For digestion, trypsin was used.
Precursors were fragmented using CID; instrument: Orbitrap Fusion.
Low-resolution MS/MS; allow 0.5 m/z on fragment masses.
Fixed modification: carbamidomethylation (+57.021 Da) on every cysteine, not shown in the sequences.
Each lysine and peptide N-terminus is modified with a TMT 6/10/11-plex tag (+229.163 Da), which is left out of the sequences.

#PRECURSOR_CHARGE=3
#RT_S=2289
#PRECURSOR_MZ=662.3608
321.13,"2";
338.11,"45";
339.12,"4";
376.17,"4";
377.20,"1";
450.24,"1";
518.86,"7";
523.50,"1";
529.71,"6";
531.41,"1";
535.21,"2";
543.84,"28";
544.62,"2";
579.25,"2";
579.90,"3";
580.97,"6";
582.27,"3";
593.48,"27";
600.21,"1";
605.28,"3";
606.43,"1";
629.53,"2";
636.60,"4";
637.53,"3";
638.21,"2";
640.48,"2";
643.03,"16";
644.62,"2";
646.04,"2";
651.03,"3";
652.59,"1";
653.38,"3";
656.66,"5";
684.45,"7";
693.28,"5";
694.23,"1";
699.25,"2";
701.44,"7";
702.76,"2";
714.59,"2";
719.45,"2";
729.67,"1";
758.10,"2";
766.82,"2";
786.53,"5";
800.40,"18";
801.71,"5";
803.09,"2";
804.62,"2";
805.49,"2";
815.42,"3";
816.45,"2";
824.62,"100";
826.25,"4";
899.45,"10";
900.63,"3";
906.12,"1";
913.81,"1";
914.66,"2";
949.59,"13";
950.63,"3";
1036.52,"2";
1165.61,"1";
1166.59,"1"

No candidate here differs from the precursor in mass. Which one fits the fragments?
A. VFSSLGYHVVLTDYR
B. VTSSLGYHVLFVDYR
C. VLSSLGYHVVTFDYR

Select C (VLSSLGYHVVTFDYR). The number of matched b and y ions is 5 for A, 6 for B and 19 for C.

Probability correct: 0.99
Annotation:
338.11  y(2)
518.86  y(8)(2+)
543.84  b(8)(2+)
582.27  y(4)-H2O
593.48  b(9)(2+)
643.03  b(10)(2+)
701.44  y(5)
786.53  b(6)
800.40  y(6)
824.62  b(13)(2+)
899.45  y(7)
900.63  y(7) 13C
949.59  b(7)
950.63  b(7) 13C
1036.52  y(8)